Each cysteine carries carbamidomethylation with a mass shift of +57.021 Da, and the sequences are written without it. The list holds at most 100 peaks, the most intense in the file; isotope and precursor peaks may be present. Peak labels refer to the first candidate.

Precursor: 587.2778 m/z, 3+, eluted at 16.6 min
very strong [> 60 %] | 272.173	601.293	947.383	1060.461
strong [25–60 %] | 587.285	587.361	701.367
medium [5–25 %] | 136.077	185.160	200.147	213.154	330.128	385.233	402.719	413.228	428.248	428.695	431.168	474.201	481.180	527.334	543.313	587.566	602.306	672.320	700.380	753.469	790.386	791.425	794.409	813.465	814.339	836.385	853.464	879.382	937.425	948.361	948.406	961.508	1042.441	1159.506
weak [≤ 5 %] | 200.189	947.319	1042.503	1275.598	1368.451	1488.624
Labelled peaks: 272.17 is y2 +PR, 601.29 is y5 +DVD, 428.25 is b4, 672.32 is b6 +DE, 947.38 is b8 +CD, 474.20 is b8²⁺, 1060.46 is b9 +L, 1159.51 is b10 +V, 1488.62 is b13 +DVD, 814.34 is b7-H2O, 1042.44 is b9-H2O, 330.13 is int. DVD
Peptide matches:
* KAEVDECDLVDVDPR | strong
Calculated mass: 1758.8094 Da | Intensity explained: 49% | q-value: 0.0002

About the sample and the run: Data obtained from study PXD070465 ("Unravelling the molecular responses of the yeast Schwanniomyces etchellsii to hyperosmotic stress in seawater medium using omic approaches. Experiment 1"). Protein cleavage by trypsin. MS instrument: TripleTOF 6600+.